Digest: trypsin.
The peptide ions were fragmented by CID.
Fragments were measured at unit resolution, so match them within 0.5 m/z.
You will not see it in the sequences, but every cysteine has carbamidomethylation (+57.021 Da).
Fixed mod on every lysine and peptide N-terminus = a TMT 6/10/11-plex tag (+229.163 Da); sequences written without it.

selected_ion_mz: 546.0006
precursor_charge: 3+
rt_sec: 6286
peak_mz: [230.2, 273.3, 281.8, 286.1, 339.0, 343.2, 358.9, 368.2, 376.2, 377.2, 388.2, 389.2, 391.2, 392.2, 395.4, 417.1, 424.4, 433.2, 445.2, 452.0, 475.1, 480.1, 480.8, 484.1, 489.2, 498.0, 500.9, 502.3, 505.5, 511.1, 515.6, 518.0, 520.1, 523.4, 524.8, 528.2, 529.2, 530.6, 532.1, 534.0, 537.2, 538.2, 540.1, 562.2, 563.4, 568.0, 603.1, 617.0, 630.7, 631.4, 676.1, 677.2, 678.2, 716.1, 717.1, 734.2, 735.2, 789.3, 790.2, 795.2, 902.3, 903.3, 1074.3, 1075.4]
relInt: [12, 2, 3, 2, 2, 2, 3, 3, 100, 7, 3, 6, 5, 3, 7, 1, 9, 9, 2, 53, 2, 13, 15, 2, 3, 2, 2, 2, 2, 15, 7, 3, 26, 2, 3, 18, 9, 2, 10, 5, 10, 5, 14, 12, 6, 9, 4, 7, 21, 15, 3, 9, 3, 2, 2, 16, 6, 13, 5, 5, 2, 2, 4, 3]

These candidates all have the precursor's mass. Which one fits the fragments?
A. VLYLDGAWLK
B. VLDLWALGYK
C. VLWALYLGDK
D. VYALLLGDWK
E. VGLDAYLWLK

D (VYALLLGDWK).

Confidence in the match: confident, 99%
Fragment matches:
y1	376.2
y1 M+1	377.2
y5++	424.4
b6++	452.0
b7++	480.1
y6++	480.8
y7-H2O++	528.2
y7++	537.2
precursor-H2O+++	540.1
y2	562.2
y2 M+1	563.4
b9++	630.7
b4	676.1
y3	677.2
y3 M+1	678.2
y4	734.2
y4 M+1	735.2
b5	789.3
b5 M+1	790.2
b6	902.3
b6 M+1	903.3